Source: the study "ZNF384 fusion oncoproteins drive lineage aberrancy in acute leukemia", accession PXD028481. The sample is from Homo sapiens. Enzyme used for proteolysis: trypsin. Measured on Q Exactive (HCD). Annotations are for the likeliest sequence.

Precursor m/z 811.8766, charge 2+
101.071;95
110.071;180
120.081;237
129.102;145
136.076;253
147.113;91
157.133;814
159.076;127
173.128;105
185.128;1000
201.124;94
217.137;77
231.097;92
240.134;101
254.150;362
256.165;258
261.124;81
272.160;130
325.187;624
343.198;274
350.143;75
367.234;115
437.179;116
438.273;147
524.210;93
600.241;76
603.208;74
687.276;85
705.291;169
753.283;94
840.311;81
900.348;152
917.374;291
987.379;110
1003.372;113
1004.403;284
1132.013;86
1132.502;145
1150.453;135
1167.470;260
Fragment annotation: {"705.291": "y6", "917.374": "y8", "1004.403": "y9", "1167.470": "y10", "185.128": "b2", "256.165": "b3", "343.198": "b4", "900.348": "y8-NH3", "987.379": "y9-NH3", "1150.453": "y10-NH3", "325.187": "b4-H2O", "438.273": "b5-H2O", "157.133": "a2", "159.076": "internal AS", "173.128": "internal SI-CO", "201.124": "internal SI", "254.150": "internal LAS-H2O", "272.160": "internal LAS", "350.143": "internal PDH", "437.179": "internal SPDH", "524.210": "internal PDHSS", "110.071": "immonium H", "120.081": "immonium F", "136.076": "immonium Y"}
Matches: {"ALASIYSPDHSSNNF": 0.99}
Bond coverage: 7 of 14
Taxon: Homo sapiens
Cleavage: one end was not made by the enzyme
Residues whose order the peaks leave open: A1-L2, P8-D9, H10-F15